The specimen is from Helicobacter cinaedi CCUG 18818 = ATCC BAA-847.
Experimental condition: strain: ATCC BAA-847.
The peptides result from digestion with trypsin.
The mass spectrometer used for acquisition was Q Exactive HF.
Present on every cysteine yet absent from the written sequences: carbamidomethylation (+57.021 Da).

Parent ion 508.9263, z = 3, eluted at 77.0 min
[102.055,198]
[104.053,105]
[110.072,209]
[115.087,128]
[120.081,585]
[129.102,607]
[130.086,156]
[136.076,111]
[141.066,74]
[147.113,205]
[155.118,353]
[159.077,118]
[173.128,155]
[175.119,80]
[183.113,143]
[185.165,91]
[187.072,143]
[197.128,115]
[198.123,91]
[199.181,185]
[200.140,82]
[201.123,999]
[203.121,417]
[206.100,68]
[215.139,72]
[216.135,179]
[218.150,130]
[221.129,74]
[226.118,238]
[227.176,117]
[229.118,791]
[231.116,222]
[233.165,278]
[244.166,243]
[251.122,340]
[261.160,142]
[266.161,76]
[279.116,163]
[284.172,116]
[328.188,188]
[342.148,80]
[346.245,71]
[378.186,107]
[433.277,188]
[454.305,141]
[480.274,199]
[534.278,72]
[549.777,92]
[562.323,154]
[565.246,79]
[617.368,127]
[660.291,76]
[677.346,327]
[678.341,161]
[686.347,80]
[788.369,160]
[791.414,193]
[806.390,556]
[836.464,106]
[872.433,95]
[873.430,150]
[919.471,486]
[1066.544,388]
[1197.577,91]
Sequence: VEVMFLEDESKAK, 99%
Formula: C67H109N15O23S; Calculated monoisotopic mass: 1523.7541 Da; Error: +1.9 ppm; Share of listed intensity explained: 64%; Bonds covered: 11 of 12; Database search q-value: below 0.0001
Fragment annotation:
147.113 y1
218.150 y2
346.245 y3
433.277 y4
562.323 y5
677.346 y6
806.390 y7
919.471 y8
1066.544 y9
1197.577 y10
229.118 b2
328.188 b3
129.102 y1-H2O
130.086 y1-NH3
200.140 y2-H2O
201.123 a2
198.123 int. SK-H2O
203.121 int. VM-CO
216.135 int. SK
231.116 int. VM
233.165 int. FL-CO
251.122 int. MF-CO
261.160 int. FL
279.116 int. MF
378.186 int. VMF
102.055 imm(E)
104.053 imm(M)
120.081 imm(F)